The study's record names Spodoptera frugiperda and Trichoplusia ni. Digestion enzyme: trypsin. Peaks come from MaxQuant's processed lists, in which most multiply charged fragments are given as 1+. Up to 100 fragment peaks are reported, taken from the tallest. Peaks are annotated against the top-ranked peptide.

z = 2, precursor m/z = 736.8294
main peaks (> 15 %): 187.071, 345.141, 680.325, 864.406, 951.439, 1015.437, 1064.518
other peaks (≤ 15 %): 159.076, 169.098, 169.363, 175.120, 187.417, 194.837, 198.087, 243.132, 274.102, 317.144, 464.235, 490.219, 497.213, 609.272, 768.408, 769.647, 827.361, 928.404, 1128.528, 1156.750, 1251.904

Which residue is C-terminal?
R, that is, arginine.

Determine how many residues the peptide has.
Peptide length = 13 residues.

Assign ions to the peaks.
175.12	y1
609.27	y4
680.33	y5
827.36	y6
928.40	y7
1015.44	y8
1128.53	y9
159.08	b2
345.14	b4
864.41	y7-CH4SO
951.44	y8-CH4SO
1064.52	y9-CH4SO
198.09	b3-H2O
317.14	a4
187.07	GE internal
243.13	EI internal
274.10	SGE internal

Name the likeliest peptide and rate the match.
  ASGEISTM(+15.99)ATWM(+15.99)R | 99%

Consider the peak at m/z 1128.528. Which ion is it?
Identity of m/z 1128.528: y9 - the last 9 residues (ISTMATWMR), charge 1+.

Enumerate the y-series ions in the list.
y1, y4, y5, y6, y7, y8 and y9.